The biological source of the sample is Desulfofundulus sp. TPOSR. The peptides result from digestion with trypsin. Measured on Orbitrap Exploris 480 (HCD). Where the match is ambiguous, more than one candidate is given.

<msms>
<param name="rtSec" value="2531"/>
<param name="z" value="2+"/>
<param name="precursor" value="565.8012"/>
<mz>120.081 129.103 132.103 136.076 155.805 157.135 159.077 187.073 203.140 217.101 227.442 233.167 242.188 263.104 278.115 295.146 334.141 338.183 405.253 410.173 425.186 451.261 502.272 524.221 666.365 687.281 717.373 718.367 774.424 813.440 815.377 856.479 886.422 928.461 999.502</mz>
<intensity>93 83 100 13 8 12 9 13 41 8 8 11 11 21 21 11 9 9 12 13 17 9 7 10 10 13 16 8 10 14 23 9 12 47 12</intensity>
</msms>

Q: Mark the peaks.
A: y1 +L (132.103), y2 +A (203.140), b2 +IK (242.188), b3 +Y (405.253), b5 +NF (666.365), b6 +F (813.440), b7 +D (928.461), b8 +A (999.502), b4-NH3 (502.272), int DA-CO (159.077), int DA (187.073), int FD (263.104), int YN (278.115), int FF (295.146), int FDA (334.141), int FFD (410.173), int YNF (425.186), int NFFD (524.221), imm F (120.081), imm Y (136.076)

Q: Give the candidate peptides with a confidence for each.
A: IKYNFFDAL [high]

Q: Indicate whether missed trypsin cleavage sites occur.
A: n = 1; after K2.

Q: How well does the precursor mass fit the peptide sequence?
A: The calculated value is m/z 565.7977, and the resulting error is +6.2 ppm.

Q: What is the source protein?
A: Amino acid/amide ABC transporter ATP-binding protein 1, HAAT family (SAMN02745219_00934, A0A1M6DJ54, Desulfofundulus thermosubterraneus), residues 107 to 115.

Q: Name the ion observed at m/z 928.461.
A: m/z 928.461 is due to b7, that is, the first 7 residues (IKYNFFD), charge 1+.